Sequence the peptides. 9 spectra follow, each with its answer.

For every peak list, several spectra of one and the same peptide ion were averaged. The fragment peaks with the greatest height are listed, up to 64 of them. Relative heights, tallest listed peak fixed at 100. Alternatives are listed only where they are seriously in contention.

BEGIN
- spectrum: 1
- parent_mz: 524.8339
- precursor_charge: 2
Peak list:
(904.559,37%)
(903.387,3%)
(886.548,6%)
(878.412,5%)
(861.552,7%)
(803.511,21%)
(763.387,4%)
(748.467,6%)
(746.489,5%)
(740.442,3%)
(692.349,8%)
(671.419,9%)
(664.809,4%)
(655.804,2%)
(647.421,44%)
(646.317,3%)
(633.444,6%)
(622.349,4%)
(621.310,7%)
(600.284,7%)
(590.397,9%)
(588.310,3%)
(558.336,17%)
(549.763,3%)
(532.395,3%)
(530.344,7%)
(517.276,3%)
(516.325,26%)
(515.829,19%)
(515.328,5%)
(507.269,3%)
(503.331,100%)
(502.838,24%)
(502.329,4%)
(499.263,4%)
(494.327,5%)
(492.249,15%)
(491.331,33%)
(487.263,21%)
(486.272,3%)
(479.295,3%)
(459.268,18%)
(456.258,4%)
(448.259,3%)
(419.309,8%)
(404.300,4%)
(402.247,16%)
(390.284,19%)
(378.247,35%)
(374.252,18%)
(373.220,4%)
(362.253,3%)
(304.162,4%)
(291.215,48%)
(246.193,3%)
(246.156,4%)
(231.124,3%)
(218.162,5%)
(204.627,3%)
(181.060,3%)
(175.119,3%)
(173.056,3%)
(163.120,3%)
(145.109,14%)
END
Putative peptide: [iTRAQ4plex]-TGVGVLSK[iTRAQ4plex]
Chance of being right: 0.99
Mods: an iTRAQ 4-plex tag on the N-terminus and an iTRAQ 4-plex tag on K8
Molecular formula: C41[13C]6H85N11[15N]2O13
Theoretical neutral mass: 1047.6532 Da
Interpreted peaks:
| m/z | ion |
|---|---|
| 145.11 | tag ion |
| 218.16 | a1 |
| 246.16 | b1 |
| 291.22 | y1 |
| 374.25 | a3 |
| 378.25 | y2 |
| 402.25 | b3 |
| 459.27 | b4 |
| 491.33 | y3 |
| 515.83 | precursor-H2O++ |
| 516.33 | precursor-NH3++ |
| 530.34 | a5 |
| 558.34 | b5 |
| 590.40 | y4 |
| 647.42 | y5 |
| 671.42 | b6 |
| 740.44 | b7-H2O |
| 746.49 | y6 |
| 803.51 | y7 |

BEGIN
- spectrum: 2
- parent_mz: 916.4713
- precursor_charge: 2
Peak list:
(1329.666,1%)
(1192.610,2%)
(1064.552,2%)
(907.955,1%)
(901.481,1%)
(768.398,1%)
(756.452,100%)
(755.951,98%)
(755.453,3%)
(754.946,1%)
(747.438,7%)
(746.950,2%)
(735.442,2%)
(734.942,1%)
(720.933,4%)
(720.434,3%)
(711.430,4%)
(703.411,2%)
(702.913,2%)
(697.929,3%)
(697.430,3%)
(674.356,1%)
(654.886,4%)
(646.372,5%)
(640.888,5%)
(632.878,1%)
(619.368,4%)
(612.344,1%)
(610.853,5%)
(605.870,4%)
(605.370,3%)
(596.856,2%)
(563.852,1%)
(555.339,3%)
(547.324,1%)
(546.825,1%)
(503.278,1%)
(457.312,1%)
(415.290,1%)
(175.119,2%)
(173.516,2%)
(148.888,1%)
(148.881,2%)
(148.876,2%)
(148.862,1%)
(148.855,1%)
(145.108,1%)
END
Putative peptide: [iTRAQ4plex]-VMQHQYQVSNLGQR
Chance of being right: 0.90
Mods: an iTRAQ 4-plex tag on the N-terminus
Molecular formula: C75[13C]3H126N25[15N]O23S
Theoretical neutral mass: 1830.9281 Da
Interpreted peaks:
| m/z | ion |
|---|---|
| 145.11 | tag ion |
| 175.12 | y1 |
| 503.28 | b3 |
| 674.36 | y6 |
| 768.40 | b5 |
| 901.48 | y8 |
| 907.96 | precursor-NH3++ |
| 1064.55 | y9 |
| 1192.61 | y10 |
| 1329.67 | y11 |

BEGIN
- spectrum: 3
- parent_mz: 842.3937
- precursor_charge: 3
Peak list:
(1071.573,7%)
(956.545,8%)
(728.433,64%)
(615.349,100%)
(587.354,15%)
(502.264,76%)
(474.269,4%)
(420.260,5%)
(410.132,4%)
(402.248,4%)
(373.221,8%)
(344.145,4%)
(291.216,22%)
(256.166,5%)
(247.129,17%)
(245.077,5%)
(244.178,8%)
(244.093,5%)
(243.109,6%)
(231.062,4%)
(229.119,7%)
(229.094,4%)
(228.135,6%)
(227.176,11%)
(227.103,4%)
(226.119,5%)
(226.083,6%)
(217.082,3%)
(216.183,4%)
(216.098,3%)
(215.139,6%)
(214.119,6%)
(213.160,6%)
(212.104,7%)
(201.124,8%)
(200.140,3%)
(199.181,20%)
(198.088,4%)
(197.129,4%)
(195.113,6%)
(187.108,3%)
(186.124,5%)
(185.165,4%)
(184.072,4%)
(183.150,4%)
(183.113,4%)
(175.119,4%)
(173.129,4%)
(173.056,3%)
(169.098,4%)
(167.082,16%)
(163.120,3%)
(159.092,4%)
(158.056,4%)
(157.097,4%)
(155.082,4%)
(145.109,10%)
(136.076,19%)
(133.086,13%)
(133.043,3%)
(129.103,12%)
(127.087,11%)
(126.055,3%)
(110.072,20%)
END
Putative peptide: [iTRAQ4plex]-VEEIIIDDEES[Phospho]DNQNVVLID
Chance of being right: 0.90
Mods: an iTRAQ 4-plex tag on the N-terminus and phosphorylation on S11
Molecular formula: C101[13C]3H170N24[15N]O45P
Theoretical neutral mass: 2524.1591 Da
Interpreted peaks:
| m/z | ion |
|---|---|
| 145.11 | tag ion |
| 185.17 | int. VL-CO |
| 186.12 | int. NV-CO |
| 199.18 | int. II-CO |
| 213.16 | int. VL |
| 214.12 | int. NV |
| 216.18 | a1 |
| 217.08 | int. DE-CO |
| 227.18 | int. II |
| 229.12 | y2-H2O |
| 231.06 | int. DD |
| 243.11 | int. NQ |
| 244.18 | b1 |
| 245.08 | int. DE |
| 247.13 | y2 |
| 344.15 | int. IDD |
| 373.22 | b2 |
| 474.27 | a3 |
| 502.26 | b3 |
| 587.35 | a4 |
| 615.35 | b4 |
| 728.43 | b5 |
| 956.55 | b7 |
| 1071.57 | b8 |

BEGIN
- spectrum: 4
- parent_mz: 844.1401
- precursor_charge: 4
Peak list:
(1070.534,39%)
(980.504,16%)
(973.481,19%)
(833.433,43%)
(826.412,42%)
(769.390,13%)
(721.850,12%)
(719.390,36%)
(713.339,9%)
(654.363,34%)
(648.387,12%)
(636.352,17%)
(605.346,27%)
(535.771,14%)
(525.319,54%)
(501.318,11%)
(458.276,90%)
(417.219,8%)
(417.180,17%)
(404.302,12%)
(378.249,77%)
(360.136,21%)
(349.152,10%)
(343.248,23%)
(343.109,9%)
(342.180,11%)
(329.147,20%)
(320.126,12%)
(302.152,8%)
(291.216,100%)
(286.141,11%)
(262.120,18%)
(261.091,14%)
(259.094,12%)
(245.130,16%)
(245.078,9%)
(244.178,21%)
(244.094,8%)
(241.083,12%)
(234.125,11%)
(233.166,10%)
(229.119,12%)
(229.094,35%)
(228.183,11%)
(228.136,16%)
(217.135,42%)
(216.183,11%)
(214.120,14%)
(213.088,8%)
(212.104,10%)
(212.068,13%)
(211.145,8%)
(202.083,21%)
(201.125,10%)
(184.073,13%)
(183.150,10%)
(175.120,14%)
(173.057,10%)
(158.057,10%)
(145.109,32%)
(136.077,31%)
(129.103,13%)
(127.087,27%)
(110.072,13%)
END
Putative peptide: [iTRAQ4plex]-VVDFNNFNSNFINNMMEEPFGDEFSK[iTRAQ4plex]
Chance of being right: 0.99
Mods: an iTRAQ 4-plex tag on the N-terminus and an iTRAQ 4-plex tag on K26
Molecular formula: C145[13C]6H217N35[15N]2O47S2
Theoretical neutral mass: 3372.5311 Da
Interpreted peaks:
| m/z | ion |
|---|---|
| 145.11 | tag ion |
| 173.06 | int. GD |
| 184.07 | int. NS-H2O |
| 202.08 | int. NS |
| 216.18 | a1 |
| 217.14 | int. PF-CO |
| 228.14 | int. IN |
| 229.09 | int. NN |
| 234.13 | int. FN-CO |
| 241.08 | int. EE-H2O |
| 244.18 | b1 |
| 245.08 | int. DE |
| 245.13 | int. PF |
| 259.09 | int. EE |
| 261.09 | int. ME |
| 262.12 | int. FN |
| 291.22 | y1 |
| 302.15 | int. PFG |
| 320.13 | int. FGD |
| 342.18 | int. INN |
| 343.25 | b2 |
| 349.15 | int. FNS |
| 360.14 | int. NNM |
| 378.25 | y2 |
| 417.18 | int. PFGD |
| 458.28 | b3 |
| 525.32 | y3 |
| 535.77 | y8++ |
| 605.35 | b4 |
| 636.35 | y4-H2O |
| 654.36 | y4 |
| 719.39 | b5 |
| 769.39 | y5 |
| 826.41 | y6 |
| 833.43 | b6 |
| 973.48 | y7 |
| 980.50 | b7 |
| 1070.53 | y8 |

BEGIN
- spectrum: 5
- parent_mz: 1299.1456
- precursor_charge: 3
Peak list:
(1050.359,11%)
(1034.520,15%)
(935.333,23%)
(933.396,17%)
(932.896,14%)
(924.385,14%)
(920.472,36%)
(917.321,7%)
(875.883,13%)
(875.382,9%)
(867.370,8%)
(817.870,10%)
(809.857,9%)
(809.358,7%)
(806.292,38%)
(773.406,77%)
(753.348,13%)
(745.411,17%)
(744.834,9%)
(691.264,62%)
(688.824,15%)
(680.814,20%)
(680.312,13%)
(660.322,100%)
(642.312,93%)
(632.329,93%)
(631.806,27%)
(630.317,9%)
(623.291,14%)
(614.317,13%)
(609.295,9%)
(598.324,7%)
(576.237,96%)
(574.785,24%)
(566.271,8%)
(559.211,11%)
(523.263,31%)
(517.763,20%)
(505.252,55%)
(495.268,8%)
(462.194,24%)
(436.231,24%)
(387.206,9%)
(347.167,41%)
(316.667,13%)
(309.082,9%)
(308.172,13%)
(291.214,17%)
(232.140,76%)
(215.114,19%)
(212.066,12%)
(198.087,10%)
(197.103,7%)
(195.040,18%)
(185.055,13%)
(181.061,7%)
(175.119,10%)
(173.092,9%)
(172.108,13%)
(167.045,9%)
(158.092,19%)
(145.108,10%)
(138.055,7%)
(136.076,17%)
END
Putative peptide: [iTRAQ4plex]-YQSHLFNNNNEEDDYDDEDDNDDEDDNDDGR
Chance of being right: 0.99
Mods: an iTRAQ 4-plex tag on the N-terminus
Molecular formula: C151[13C]3H211N44[15N]O75
Theoretical neutral mass: 3894.4151 Da
Interpreted peaks:
| m/z | ion |
|---|---|
| 136.08 | imm. Y |
| 145.11 | tag ion |
| 158.09 | y1-NH3 |
| 175.12 | y1 |
| 215.11 | y2-NH3 |
| 232.14 | y2 |
| 308.17 | b1 |
| 347.17 | y3 |
| 387.21 | b5++ |
| 436.23 | b2 |
| 462.19 | y4 |
| 495.27 | a3 |
| 505.25 | b3-H2O |
| 517.76 | b7++ |
| 523.26 | b3 |
| 559.21 | y5-NH3 |
| 566.27 | b8-NH3++ |
| 574.79 | b8++ |
| 576.24 | y5 |
| 623.29 | b9-NH3++ |
| 631.81 | b9++ |
| 632.33 | a4 |
| 642.31 | b4-H2O |
| 660.32 | b4 |
| 680.31 | b10-NH3++ |
| 680.81 | b10-NH3++ isotope |
| 688.82 | b10++ |
| 691.26 | y6 |
| 744.83 | b11-NH3++ |
| 745.41 | a5 |
| 753.35 | b11++ |
| 773.41 | b5 |
| 806.29 | y7 |
| 809.36 | b12-NH3++ |
| 809.86 | b12-NH3++ isotope |
| 817.87 | b12++ |
| 875.38 | b13++ |
| 875.88 | b13++ isotope |
| 917.32 | y8-H2O |
| 920.47 | b6 |
| 924.39 | b14-NH3++ |
| 932.90 | b14++ |
| 933.40 | b14++ isotope |
| 935.33 | y8 |
| 1034.52 | b7 |
| 1050.36 | y9 |

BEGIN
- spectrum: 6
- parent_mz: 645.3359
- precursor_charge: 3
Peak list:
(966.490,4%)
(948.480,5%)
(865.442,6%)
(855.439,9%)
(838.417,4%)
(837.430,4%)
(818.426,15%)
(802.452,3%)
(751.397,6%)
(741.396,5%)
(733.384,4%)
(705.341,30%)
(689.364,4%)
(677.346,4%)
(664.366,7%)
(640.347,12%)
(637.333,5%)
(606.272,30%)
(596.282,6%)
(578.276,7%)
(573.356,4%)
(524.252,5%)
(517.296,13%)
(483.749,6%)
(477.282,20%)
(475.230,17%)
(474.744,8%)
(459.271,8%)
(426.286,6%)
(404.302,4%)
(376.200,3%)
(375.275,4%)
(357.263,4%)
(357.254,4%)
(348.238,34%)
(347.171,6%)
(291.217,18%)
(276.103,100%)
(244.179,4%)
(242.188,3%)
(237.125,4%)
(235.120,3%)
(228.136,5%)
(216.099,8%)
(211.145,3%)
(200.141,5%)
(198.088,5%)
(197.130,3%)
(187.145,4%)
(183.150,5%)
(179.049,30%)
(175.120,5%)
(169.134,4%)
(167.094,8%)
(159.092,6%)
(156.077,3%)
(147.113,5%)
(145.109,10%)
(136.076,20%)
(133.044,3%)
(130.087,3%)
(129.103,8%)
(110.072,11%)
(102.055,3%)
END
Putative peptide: [iTRAQ4plex]-VLC[Carbamidomethyl]FSNTLNTYEGK[iTRAQ4plex]
Chance of being right: 0.99
Mods: an iTRAQ 4-plex tag on the N-terminus, carbamidomethylation on C3 and an iTRAQ 4-plex tag on K14
Molecular formula: C80[13C]6H136N20[15N]2O26S
Theoretical neutral mass: 1932.9859 Da
Interpreted peaks:
| m/z | ion |
|---|---|
| 102.06 | imm. E |
| 133.04 | imm. C(cam) |
| 136.08 | imm. Y |
| 145.11 | tag ion |
| 244.18 | b1 |
| 291.22 | y1 |
| 348.24 | y2 |
| 357.26 | b2 |
| 459.27 | y3-H2O |
| 477.28 | y3 |
| 517.30 | b3 |
| 640.35 | y4 |
| 664.37 | b4 |
| 733.38 | b5-H2O |
| 741.40 | y5 |
| 751.40 | b5 |
| 837.43 | y6-H2O |
| 838.42 | y6-NH3 |
| 855.44 | y6 |
| 865.44 | b6 |
| 948.48 | b7-H2O |
| 966.49 | b7 |

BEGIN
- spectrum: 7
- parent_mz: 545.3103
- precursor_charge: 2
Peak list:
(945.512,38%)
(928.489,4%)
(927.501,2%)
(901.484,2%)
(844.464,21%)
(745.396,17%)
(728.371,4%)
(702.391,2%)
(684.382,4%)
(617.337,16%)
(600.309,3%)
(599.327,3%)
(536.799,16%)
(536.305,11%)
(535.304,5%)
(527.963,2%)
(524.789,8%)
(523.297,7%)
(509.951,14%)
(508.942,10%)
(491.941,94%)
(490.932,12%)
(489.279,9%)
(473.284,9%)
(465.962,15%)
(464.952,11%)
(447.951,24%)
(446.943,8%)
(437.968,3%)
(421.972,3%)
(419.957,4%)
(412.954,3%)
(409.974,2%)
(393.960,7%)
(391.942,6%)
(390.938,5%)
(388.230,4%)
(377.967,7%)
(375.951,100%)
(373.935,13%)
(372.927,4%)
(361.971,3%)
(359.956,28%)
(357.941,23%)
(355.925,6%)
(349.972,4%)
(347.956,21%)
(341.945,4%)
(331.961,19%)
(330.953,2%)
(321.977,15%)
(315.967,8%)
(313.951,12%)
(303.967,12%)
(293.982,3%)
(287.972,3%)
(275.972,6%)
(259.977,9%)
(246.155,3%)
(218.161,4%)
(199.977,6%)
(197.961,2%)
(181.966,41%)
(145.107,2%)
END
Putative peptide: [iTRAQ4plex]-TVQQTVNR
Chance of being right: 0.99
Mods: an iTRAQ 4-plex tag on the N-terminus
Molecular formula: C42[13C]3H80N15[15N]O15
Theoretical neutral mass: 1088.6060 Da
Interpreted peaks:
| m/z | ion |
|---|---|
| 145.11 | tag ion |
| 218.16 | a1 |
| 246.16 | b1 |
| 388.23 | y3 |
| 473.28 | b3 |
| 489.28 | y4 |
| 536.31 | precursor-H2O++ |
| 536.80 | precursor-NH3++ |
| 599.33 | y5-H2O |
| 600.31 | y5-NH3 |
| 617.34 | y5 |
| 684.38 | b5-H2O |
| 702.39 | b5 |
| 728.37 | y6-NH3 |
| 745.40 | y6 |
| 844.46 | y7 |

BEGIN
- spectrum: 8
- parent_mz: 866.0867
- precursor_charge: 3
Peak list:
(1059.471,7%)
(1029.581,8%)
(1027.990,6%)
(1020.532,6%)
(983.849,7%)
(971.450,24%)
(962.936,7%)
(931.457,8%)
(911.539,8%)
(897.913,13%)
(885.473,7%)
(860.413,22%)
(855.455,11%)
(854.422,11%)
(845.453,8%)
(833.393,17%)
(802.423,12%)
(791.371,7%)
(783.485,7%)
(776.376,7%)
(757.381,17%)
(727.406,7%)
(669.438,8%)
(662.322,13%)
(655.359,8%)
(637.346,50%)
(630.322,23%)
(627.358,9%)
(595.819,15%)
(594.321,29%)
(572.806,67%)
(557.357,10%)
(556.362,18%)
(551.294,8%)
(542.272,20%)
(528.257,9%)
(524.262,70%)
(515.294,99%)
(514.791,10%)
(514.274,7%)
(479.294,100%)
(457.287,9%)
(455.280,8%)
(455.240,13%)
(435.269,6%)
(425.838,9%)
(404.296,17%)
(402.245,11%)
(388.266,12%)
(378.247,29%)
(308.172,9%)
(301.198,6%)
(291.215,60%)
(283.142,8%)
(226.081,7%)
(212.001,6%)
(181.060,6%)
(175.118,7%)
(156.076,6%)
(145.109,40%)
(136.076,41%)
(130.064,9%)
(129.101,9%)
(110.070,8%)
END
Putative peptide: [iTRAQ4plex]-YFSLFENYEDDK[iTRAQ4plex]YDTSK[iTRAQ4plex]
Chance of being right: 0.99
Mods: an iTRAQ 4-plex tag on the N-terminus, an iTRAQ 4-plex tag on K12 and an iTRAQ 4-plex tag on K17
Molecular formula: C111[13C]9H170N23[15N]3O38
Theoretical neutral mass: 2595.2382 Da
Interpreted peaks:
| m/z | ion |
|---|---|
| 136.08 | imm. Y |
| 145.11 | tag ion |
| 291.22 | y1 |
| 308.17 | b1 |
| 378.25 | y2 |
| 455.24 | b2 |
| 479.29 | y3 |
| 514.27 | a3 |
| 515.29 | y6++ |
| 524.26 | b3-H2O |
| 542.27 | b3 |
| 551.29 | int. DK[iTRAQ4plex]Y |
| 572.81 | y7++ |
| 594.32 | y4 |
| 627.36 | a4 |
| 630.32 | y8++ |
| 637.35 | b4-H2O |
| 655.36 | b4 |
| 757.38 | y5 |
| 776.38 | y10++ |
| 802.42 | b5 |
| 833.39 | y11++ |
| 860.41 | precursor-NH3+++ |
| 897.91 | y12++ |
| 931.46 | b6 |
| 962.94 | y13-NH3++ |
| 971.45 | y13++ |
| 1027.99 | y14++ |
| 1029.58 | y6 |
| 1059.47 | b14++ |

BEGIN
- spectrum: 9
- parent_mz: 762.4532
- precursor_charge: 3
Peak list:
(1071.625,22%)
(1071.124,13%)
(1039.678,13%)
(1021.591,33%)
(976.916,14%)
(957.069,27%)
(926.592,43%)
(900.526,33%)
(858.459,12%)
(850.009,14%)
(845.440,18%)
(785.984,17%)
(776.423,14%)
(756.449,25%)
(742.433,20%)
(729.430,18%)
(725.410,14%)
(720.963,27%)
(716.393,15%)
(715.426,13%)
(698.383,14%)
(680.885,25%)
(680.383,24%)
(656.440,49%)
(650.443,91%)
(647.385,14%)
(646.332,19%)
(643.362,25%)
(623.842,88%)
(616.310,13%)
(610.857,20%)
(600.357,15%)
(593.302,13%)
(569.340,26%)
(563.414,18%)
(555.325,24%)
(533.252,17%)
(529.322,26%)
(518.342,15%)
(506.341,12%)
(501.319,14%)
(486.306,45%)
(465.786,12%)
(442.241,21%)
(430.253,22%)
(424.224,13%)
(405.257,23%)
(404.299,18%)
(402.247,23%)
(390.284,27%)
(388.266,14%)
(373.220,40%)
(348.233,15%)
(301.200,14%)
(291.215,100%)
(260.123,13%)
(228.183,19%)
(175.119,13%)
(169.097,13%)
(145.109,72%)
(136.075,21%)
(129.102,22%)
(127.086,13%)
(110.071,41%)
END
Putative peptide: [iTRAQ4plex]-VELTEEEK[iTRAQ4plex]LYISK[iTRAQ4plex]K[iTRAQ4plex]
Chance of being right: 0.99
Mods: an iTRAQ 4-plex tag on the N-terminus, an iTRAQ 4-plex tag on K8, an iTRAQ 4-plex tag on K13 and an iTRAQ 4-plex tag on K14
Molecular formula: C93[13C]12H177N21[15N]4O30
Theoretical neutral mass: 2284.3377 Da
Interpreted peaks:
| m/z | ion |
|---|---|
| 136.08 | imm. Y |
| 145.11 | tag ion |
| 291.22 | y1 |
| 373.22 | b2 |
| 402.25 | int. EK[iTRAQ4plex] |
| 486.31 | b3 |
| 563.41 | y2 |
| 569.34 | b4-H2O |
| 623.84 | b8++ |
| 650.44 | y3 |
| 656.44 | y7++ |
| 680.38 | b9++ |
| 680.89 | b9++ isotope |
| 698.38 | b5-H2O |
| 716.39 | b5 |
| 720.96 | y8++ |
| 756.45 | precursor-H2O+++ |
| 845.44 | b6 |
| 850.01 | y10++ |
| 900.53 | y11++ |
| 926.59 | y5 |
| 957.07 | y12++ |
| 1021.59 | y13++ |
| 1039.68 | y6 |

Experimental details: The origin of the sample is Plasmodium falciparum. The experiment used HCD for fragmentation.